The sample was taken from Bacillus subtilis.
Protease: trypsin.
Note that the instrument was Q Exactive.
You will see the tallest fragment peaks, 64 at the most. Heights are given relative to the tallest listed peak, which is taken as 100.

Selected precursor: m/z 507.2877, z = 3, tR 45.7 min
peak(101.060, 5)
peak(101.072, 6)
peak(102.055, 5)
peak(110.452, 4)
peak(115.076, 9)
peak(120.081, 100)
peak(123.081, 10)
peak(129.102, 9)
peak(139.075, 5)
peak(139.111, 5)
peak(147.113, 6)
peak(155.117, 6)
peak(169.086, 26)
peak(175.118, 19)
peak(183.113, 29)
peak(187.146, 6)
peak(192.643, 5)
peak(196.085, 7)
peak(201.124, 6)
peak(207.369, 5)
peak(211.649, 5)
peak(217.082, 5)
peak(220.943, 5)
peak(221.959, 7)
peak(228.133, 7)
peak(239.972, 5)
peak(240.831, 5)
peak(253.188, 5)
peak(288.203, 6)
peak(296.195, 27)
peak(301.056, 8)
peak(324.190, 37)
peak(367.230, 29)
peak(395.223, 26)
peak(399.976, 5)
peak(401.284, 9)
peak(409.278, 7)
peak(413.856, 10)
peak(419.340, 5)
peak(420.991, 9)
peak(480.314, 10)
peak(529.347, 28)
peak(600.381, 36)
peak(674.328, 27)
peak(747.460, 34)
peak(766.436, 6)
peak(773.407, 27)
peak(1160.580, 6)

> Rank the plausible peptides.
* KLSESEVFAQLIR 99%

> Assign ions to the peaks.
{"101.072": "imm Q", "102.055": "imm E", "120.081": "imm F", "175.118": "y1", "183.113": "LS-H2O internal", "201.124": "LS internal", "217.082": "SE internal", "288.203": "y2", "401.284": "y3", "529.347": "y4", "600.381": "y5", "674.328": "b6", "747.460": "y6", "773.407": "b7"}

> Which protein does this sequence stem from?
Major intracellular serine protease (isp, P11018), residues 270 to 282.

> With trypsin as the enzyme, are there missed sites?
Cleavage was missed after K1, for a total of 1.

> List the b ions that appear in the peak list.
b6 and b7.